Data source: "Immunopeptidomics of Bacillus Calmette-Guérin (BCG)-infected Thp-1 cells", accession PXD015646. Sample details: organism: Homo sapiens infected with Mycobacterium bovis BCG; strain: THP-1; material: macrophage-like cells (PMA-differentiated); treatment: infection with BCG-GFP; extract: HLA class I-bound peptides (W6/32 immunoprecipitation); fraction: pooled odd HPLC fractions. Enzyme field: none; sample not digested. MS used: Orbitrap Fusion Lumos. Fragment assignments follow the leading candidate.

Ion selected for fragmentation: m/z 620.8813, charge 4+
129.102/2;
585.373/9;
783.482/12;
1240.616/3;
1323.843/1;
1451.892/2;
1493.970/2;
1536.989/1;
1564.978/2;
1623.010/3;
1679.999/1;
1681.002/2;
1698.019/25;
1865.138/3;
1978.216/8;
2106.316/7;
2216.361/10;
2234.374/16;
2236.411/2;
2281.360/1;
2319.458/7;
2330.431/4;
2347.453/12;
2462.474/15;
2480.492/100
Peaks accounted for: 1698.019 (y14+); 2281.360 (y19+); 783.482 (b7+); 1493.970 (b13+); 1623.010 (b14+ +E); 1865.138 (b16+ +EL); 1978.216 (b17+ +L); 2106.316 (b18+ +K); 2234.374 (b19+ +Q); 2347.453 (b20+ +L); 1679.999 (y14-H2O+); 1681.002 (y14-NH3+); 2216.361 (b19-H2O+); 2330.431 (b20-NH3+); 2319.458 (a20+); 2480.492 (precursor+)
Peptide call: AKIKARDLRGKKKEELLKQLD
Assignment confidence: strong, 90%
Error: -0.1 ppm; Share of listed intensity explained: 85%; From protein: Large ribosomal subunit protein uL29 (RPL35, P42766)